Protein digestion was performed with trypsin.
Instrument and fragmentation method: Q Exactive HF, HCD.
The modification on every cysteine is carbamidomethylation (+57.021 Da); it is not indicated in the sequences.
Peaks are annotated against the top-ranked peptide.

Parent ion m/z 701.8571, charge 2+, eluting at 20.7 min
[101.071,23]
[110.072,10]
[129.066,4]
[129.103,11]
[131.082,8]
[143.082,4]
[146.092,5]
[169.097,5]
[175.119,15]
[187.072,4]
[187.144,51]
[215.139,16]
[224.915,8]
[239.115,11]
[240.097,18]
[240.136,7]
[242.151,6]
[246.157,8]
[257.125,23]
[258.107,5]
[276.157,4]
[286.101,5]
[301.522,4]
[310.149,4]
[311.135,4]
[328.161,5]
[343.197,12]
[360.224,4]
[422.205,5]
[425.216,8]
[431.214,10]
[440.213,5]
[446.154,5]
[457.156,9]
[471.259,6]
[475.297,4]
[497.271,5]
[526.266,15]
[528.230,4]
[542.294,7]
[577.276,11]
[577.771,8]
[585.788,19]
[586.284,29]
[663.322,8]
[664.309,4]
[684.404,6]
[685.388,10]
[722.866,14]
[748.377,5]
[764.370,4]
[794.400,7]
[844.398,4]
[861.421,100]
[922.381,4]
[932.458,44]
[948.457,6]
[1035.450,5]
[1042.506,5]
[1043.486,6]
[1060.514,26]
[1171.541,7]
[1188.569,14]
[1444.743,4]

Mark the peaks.
101.07 immonium Q
110.07 immonium H
169.10 int. AP
175.12 y1
187.14 a2
215.14 b2
239.12 int. TH
242.15 int. LQ
257.13 int. QQ
328.16 int. QQA
343.20 b3
422.21 y7-H2O^2
425.22 y3
431.21 y7^2
471.26 b4
526.27 y4
542.29 b5
585.79 y10-H2O^2
586.28 y10-NH3^2
663.32 y5
764.37 y6
844.40 y7-NH3
861.42 y7
932.46 y8
1042.51 y9-H2O
1043.49 y9-NH3
1060.51 y9
1171.54 y10-NH3
1188.57 y10

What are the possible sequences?
* TLQQAPTHTSYR | very high

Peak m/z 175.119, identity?
The peak at m/z 175.119 is assigned to y1, which represents the last residue (R), charge 1+.

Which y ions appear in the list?
y1, y3, y4, y5, y6, y7, y8, y9 and y10.

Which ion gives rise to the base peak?
m/z 861.421 = y7; the last 7 residues (PTHTSYR), charge 1+.

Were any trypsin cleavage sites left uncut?
Zero.